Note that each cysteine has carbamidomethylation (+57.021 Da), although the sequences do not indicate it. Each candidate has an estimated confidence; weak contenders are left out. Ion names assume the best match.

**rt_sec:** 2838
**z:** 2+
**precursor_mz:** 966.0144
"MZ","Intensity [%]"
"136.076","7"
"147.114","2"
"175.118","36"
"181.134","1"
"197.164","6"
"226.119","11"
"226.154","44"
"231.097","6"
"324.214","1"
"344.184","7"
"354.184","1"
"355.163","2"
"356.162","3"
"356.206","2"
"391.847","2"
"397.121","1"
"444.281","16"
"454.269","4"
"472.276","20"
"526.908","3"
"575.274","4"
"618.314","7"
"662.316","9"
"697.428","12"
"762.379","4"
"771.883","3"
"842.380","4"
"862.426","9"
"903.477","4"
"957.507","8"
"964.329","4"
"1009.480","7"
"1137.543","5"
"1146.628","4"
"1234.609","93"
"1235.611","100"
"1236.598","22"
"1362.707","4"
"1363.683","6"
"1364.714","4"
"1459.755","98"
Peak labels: y1 (175.118); y5 (575.274); y6 (662.316); y8 (862.426); y9 (1009.480); y10 (1137.543); y11 (1234.609); y12 (1362.707); y13 (1459.755); b4 (472.276); b6 (697.428); b4-H2O (454.269); a4 (444.281); p-NH3++ (957.507); internal PQ (226.119); internal PK (226.154); internal TE (231.097); internal TEL (344.184); y11 isotope (1235.611)
Possible identities:
- KTELPKPQFTVSPSTDR (prob. 99%)
Modifications: none | Formula: C85H139N23O28 | Mass error: -0.9 ppm | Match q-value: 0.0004

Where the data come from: Organism: Arabidopsis thaliana. Liquid-grown seedling roots treated with NAA; DTSSP crosslinking, microsome solubilisation in CHAPS, anti-GFP magnetic bead co-IP; short SDS-PAGE, in-gel trypsin digestion; C18 nanoLC 60 min gradient, Q Exactive HF, top-12 HCD. The sample: strain: Col-0; material: roots; treatment: naphthyl acetic acid; dose: 5 µM; time: 3 days after treatment (17 days growth); medium: 0.3x Murashige and Skoog, 1% sucrose, liquid; extract: anti-GFP co-immunoprecipitation of crosslinked microsomes. Proteins were subjected to digestion with trypsin.